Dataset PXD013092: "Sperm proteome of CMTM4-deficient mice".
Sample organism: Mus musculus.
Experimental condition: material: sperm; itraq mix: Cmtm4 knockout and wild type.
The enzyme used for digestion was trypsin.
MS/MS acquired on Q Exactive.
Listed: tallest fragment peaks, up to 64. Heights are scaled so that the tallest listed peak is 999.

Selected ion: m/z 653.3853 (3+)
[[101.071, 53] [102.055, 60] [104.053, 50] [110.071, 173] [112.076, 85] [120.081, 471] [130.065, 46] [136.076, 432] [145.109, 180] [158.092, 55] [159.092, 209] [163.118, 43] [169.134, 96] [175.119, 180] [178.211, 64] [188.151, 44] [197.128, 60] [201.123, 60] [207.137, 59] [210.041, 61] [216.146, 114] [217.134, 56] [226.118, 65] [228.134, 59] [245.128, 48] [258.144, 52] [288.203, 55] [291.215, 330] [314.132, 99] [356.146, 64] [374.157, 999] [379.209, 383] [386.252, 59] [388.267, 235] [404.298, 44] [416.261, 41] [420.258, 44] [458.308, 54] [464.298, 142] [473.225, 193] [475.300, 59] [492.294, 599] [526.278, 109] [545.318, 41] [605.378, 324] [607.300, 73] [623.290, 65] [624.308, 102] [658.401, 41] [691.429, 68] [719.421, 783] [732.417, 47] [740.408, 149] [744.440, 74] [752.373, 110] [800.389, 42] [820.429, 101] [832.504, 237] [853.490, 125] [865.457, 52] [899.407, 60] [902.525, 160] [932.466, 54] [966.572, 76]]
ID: (+144.10)-QLPQEIIFLAWSPK(+144.10), probability 0.99
PTMs: an iTRAQ 4-plex tag on the N-terminus and an iTRAQ 4-plex tag on K14 | Elemental formula: C89[13C]6H148N20[15N]2O22 | Precursor error: +3.1 ppm | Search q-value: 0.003 | From protein: Anaphase-promoting complex subunit 4 (Anapc4, Q91W96) | Species: Mus musculus | Measured neutral mass: 1957.134 Da | Order taken from the database: Q1-L2, P3-E5, F8-L9, A10-W11
Peak annotations:
291.215 → y_1
388.267 → y_2
475.300 → y_3
732.417 → y_5
386.252 → b_2
740.408 → b_5
853.490 → b_6
966.572 → b_7
101.071 → imm. Q
102.055 → imm. E
120.081 → imm. F
159.092 → imm. W
145.109 → intact tag